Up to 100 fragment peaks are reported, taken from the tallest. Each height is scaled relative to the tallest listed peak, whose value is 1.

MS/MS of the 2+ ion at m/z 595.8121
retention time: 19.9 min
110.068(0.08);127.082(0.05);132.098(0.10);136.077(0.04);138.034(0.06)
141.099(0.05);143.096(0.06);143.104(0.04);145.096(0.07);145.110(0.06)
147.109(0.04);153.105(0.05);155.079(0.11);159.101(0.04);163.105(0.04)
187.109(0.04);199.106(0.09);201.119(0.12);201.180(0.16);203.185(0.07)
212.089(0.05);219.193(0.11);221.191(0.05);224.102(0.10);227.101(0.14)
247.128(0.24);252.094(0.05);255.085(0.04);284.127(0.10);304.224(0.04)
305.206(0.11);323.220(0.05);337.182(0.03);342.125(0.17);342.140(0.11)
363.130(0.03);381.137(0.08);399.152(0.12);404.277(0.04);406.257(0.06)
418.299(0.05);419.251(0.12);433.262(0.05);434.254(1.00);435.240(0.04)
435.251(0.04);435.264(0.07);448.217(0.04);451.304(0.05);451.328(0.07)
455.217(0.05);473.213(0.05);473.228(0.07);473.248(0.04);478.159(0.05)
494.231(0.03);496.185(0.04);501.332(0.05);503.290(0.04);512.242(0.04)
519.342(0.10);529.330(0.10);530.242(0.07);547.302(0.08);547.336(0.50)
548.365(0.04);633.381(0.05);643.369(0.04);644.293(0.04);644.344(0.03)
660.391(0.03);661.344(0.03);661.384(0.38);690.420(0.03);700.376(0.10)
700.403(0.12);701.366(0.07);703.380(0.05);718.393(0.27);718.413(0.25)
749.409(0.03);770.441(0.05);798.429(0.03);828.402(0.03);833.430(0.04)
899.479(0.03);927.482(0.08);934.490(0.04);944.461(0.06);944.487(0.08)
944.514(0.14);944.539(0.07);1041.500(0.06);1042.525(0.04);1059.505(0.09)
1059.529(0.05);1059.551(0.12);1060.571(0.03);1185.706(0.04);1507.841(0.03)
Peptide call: (+304.21)-EINGPEDL
ID confidence: near certain, 99%
Chemical formula: C44[13C]7H83N12[15N]O19
Mass error: -3.1 ppm
Explained intensity: 45%
Bonds covered: 6 of 7
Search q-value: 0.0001
From protein: UTP--glucose-1-phosphate uridylyltransferase (Ahy_A03g011249, A0A445DQ58)
Location: 468-475
Fragment ions: {"199.11": "int. PE-CO", "227.10": "int. PE", "247.13": "y_2+", "399.15": "int. GPED", "406.26": "a_1+", "434.25": "b_1+", "455.22": "y_4-H2O+", "473.23": "y_4+", "512.24": "y_5-H2O+", "519.34": "a_2+", "529.33": "b_2-H2O+", "530.24": "y_5+", "547.34": "b_2+", "633.38": "a_3+", "643.37": "b_3-H2O+", "644.29": "y_6+", "644.34": "b_3-NH3+", "661.38": "b_3+", "700.40": "b_4-H2O+", "701.37": "b_4-NH3+", "718.41": "b_4+", "798.43": "b_5-NH3+", "927.48": "b_6-NH3+", "944.49": "b_6+", "1041.50": "b_7-H2O+", "1059.53": "b_7+"}

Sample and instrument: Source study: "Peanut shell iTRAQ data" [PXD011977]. Sampled organism(s): Arachis hypogaea. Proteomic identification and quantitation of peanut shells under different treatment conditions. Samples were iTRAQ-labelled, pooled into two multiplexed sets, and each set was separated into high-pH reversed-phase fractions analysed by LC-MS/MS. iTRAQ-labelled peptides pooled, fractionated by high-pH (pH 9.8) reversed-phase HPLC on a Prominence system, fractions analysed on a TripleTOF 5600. Sample conditions: run type: fraction series; material: shell; extract: high-pH reversed-phase peptide fraction; itraq channels: mixed treatment conditions. enzyme=trypsin. Instrument = TripleTOF 5600.